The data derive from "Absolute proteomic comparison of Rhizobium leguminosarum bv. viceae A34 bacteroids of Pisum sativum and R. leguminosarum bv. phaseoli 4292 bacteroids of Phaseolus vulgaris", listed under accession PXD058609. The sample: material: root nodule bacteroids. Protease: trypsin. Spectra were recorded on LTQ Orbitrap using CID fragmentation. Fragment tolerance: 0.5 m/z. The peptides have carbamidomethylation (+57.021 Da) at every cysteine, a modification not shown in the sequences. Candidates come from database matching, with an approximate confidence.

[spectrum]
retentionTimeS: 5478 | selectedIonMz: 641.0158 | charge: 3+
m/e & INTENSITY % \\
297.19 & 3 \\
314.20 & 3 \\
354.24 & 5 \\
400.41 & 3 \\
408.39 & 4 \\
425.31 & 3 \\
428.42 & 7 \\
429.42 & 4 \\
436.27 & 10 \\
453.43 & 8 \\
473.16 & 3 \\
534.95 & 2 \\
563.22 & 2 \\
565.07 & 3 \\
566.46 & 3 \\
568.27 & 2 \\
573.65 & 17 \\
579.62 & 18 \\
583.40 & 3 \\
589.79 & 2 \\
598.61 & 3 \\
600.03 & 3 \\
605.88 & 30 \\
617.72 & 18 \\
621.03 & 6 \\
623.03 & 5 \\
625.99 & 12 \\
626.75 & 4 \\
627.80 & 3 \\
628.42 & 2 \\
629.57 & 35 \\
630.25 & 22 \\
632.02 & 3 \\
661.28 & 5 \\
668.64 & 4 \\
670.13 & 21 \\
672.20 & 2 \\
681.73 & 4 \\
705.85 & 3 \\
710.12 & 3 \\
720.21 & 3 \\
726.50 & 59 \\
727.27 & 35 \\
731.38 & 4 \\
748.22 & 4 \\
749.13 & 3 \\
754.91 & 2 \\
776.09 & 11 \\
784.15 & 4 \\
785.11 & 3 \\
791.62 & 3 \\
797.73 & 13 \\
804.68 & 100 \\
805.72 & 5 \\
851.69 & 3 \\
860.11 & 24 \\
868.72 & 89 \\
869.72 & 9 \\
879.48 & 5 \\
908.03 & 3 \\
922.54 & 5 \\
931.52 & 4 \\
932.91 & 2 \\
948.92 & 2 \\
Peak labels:
y4: 428.42
y11++: 670.13
y12++: 726.50
y13++: 776.09
y14++: 804.68
y15++: 868.72
y15+++: 579.62
y16+++: 617.72
b3: 314.20
b6: 583.40
y15-H2O+++ or y15-NH3+++: 573.65
Proposed sequence: ANQGVLEFVEMFKAPIK
How sure: strong, 90%
Mods: none
Mass error: +4.0 ppm
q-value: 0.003
Neutral mass: 1920.026 Da